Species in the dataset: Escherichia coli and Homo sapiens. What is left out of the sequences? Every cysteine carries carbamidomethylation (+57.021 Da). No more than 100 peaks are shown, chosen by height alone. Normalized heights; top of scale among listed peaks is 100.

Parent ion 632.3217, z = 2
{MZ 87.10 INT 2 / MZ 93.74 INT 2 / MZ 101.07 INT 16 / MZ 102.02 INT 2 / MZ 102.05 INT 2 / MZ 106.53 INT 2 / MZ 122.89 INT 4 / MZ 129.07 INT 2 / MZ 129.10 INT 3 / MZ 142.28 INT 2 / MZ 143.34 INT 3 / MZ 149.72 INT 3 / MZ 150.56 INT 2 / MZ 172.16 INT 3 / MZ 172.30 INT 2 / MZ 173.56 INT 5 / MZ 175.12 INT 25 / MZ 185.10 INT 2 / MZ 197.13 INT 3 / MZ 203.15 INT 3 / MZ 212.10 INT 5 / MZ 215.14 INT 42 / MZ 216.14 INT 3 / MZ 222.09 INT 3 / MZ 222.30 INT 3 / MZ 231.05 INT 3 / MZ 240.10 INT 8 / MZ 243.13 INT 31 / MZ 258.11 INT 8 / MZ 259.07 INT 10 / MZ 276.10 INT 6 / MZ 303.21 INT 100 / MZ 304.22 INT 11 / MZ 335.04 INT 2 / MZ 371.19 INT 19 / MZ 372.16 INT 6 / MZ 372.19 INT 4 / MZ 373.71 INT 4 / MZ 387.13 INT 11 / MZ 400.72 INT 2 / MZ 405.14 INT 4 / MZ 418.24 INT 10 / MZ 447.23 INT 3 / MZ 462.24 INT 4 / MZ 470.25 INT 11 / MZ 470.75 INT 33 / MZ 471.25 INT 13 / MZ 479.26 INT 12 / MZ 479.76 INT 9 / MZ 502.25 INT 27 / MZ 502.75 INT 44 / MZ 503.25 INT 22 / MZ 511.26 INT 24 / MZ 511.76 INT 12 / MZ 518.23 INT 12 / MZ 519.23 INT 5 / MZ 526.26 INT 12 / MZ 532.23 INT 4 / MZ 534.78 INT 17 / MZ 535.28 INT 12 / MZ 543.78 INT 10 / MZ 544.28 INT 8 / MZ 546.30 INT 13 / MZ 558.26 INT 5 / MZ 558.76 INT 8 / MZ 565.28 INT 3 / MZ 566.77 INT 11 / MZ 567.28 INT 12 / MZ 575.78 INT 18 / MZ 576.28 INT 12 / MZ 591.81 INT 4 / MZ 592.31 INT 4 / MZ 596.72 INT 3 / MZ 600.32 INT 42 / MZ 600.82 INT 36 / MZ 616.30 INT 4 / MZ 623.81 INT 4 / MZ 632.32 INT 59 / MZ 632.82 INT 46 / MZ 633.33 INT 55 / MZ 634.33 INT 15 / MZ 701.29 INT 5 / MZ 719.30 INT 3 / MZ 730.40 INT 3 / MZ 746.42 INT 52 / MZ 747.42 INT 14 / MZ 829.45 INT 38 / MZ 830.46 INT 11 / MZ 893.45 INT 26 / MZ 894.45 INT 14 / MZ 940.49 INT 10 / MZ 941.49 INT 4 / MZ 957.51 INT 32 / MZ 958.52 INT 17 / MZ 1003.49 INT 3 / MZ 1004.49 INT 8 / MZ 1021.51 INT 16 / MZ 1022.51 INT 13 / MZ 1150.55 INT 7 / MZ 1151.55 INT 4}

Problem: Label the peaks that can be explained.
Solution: y(1) 175.12, y(2) 303.21, y(3) 418.24, y(4) 546.30, y(6) 746.42, y(6) 2+ 373.71, y(7) 893.45, y(7) 2+ 447.23, y(8) 1021.51, y(8) 2+ 511.26, y(9) 1150.55, y(9) 2+ 575.78, b(2) 243.13, b(3) 371.19, b(4) 518.23, y(5)-NH3 616.30, y(7)-CH4SO 829.45, y(8)-CH4SO 957.51, y(8)-NH3 1004.49, y(8)-CH4SO 2+ 479.26, y(8)-H2O 2+ 502.25, y(8)-NH3 2+ 502.75, y(9)-CH4SO 2+ 543.78, y(9)-H2O 2+ 566.77, a(2) 215.14, precursor-CH4SO 2+ 600.32, precursor-NH3 2+ 623.81, precursor 2+ 632.32, internal EQ-H2O 240.10, internal EQ 258.11, internal QM[Oxidation] 276.10, internal EQM[Oxidation]-H2O 387.13, internal EQM[Oxidation] 405.14, Q immonium 101.07, E immonium 102.05, a(2) 13C 216.14, y(2) 13C 304.22, b(3) 13C 372.19, y(8)-CH4SO 2+ 13C 479.76, y(8)-NH3 2+ 13C 503.25, y(8) 2+ 13C 511.76, b(4) 13C 519.23, y(9)-CH4SO 2+ 13C 544.28, y(9)-H2O 2+ 13C 567.28, y(9) 2+ 13C 576.28, precursor-CH4SO 2+ 13C 600.82, precursor 2+ 13C 632.82, precursor 2+ 13C2 633.33, y(6) 13C 747.42, y(7)-CH4SO 13C 830.46, y(7) 13C 894.45, y(8)-CH4SO 13C 958.52, y(8) 13C 1022.51, y(9) 13C 1151.55

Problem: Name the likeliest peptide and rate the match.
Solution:
  IEQM[Oxidation]LSQDKR (prob. 99%)

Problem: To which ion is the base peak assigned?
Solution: The ion observed at m/z 303.21 is y(2). It represents the last 2 residues (KR), charge 1+.

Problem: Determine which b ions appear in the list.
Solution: b2, b3 and b4.

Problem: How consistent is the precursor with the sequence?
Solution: Using the theoretical m/z of 632.3217, one obtains an error of 0.0 ppm.